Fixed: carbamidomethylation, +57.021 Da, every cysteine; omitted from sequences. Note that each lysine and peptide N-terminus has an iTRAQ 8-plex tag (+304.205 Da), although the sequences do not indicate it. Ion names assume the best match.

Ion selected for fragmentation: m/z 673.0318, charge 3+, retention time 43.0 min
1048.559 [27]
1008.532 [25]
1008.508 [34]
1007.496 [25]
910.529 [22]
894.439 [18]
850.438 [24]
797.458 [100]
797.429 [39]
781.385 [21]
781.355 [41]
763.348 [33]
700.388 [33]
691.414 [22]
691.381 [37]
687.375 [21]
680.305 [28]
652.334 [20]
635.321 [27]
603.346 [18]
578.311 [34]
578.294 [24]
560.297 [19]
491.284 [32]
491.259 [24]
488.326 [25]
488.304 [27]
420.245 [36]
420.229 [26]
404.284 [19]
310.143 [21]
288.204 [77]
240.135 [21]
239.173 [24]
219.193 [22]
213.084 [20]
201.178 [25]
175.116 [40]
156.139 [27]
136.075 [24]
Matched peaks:
175.12,y1+ +R
488.33,y4+ +VLT
603.35,y5+ +D
700.39,y6+ +P
797.46,y7+ +P
910.53,y8+ +L
420.25,b1+ +D
781.39,b4+ +MET
894.44,b5+ +L
1008.51,b6+ +N
763.35,b4-H2O+
652.33,a3+
310.14,internal PPD
Top hit: DMETLNVLPPDVLTR
Confidence: 98%
Close rivals: -
Formula: C81[13C]7H149N22[15N]O28S; Monoisotopic mass: 2016.0868 Da; Bonds covered: 10 of 14; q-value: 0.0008; From protein: Cysteine--tRNA ligase, cytoplasmic (CARS1, A0ABI7W6C8); Location: 309-323; Protein's organism: Felis catus; Measured neutral mass: 2016.074 Da; Stretches of unproven order: M2-T4, V12-T14

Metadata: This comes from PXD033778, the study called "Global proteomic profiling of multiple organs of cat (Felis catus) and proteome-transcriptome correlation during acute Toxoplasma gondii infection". organism=Felis catus. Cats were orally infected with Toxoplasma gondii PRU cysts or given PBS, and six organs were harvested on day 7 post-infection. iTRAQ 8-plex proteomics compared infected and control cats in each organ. Recorded for this sample: time: 7 days post-infection. Enzymatic digestion was performed using trypsin. Spectra were acquired on TripleTOF 5600.